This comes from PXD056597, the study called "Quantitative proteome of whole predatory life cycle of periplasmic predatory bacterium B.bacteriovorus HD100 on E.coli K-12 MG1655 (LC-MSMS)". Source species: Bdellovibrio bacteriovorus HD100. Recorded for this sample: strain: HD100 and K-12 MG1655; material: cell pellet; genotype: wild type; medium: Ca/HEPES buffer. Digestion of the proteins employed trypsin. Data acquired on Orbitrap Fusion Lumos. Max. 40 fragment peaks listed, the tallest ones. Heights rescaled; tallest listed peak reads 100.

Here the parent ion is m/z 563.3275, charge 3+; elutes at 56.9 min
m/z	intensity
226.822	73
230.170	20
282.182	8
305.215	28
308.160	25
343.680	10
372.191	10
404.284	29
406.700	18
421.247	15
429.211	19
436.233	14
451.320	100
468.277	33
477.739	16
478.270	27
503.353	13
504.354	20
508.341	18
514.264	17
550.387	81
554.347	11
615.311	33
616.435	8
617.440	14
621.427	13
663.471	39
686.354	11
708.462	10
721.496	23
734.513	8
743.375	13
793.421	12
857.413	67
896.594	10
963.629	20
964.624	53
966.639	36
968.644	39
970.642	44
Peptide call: (+304.21)-YM(+15.99)AGNPALVK(+304.21) (prob. 99%)
Theoretical neutral mass: 1686.9624 Da
Intensity explained: 41%
Protein match: DUF3817 domain-containing protein (ydzA, Q6MI79)
Position in protein: 28-37
Measured neutral mass: 1686.961 Da
Order not shown by the fragments: none
Peaks accounted for:
282.182 → PAL internal
305.215 → intact tag
451.320 → y(1)
468.277 → b(1)
550.387 → y(2)
615.311 → b(2)
663.471 → y(3)
686.354 → b(3)
734.513 → y(4)
743.375 → b(4)
793.421 → b(5)-CH4SO
857.413 → b(5)